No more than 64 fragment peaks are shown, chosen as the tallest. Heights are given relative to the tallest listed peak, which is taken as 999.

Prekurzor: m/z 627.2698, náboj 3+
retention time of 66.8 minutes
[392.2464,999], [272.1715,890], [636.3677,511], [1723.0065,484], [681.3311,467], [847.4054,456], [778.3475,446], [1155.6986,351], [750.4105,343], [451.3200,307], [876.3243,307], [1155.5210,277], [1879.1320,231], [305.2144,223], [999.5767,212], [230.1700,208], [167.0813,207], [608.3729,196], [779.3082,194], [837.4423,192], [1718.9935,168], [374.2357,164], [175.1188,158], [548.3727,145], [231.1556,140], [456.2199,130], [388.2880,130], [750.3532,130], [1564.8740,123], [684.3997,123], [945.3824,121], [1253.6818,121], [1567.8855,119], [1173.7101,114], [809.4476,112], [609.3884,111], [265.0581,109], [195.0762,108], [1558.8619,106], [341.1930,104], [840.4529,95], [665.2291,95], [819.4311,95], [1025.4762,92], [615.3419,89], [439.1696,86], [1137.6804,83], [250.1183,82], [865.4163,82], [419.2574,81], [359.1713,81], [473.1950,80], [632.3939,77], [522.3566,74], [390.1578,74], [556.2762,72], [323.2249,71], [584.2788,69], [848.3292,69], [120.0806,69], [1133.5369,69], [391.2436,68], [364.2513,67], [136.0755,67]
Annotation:
ion	m/z
y1 +R	175.1188
y2 +P	272.1715
y3 +S(ph)	439.1696
y6 +PQD	779.3082
y6^2+	390.1578
b1 +(tmtpro)-S	392.2464
b3 +PF	636.3677
b4 +N	750.4105
b5 +S	837.4423
y3-H3PO4	341.1930
y4-H3PO4	456.2199
y5-H3PO4	584.2788
y5-NH3	665.2291
y6-H3PO4	681.3311
y7-H3PO4	848.3292
y8-H3PO4	945.3824
y8-H3PO4^2+	473.1950
b5-H2O	819.4311
a1	364.2513
a3	608.3729
a5	809.4476
int(PS(ph))	265.0581
int(PFN)	359.1713
immonium F	120.0806
whole tag	305.2144
Sequence: (tmtpro)-SPFNSPS(ph)PQDS(ph)PR [98%]
Modified residues: a TMTpro tag on the N-terminus, phosphorylation on S7 and phosphorylation on S11
Mass error: +0.0 ppm
Share of listed intensity explained: 46%
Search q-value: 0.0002

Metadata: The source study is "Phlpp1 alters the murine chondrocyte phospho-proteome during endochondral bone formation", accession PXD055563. The biological material was derived from Mus musculus. Sample details: material: chondrocytes; extract: phosphopeptide enriched (Fe-NTA); fraction: 04. The digestion used trypsin. For these measurements the instrument was Orbitrap Fusion Lumos.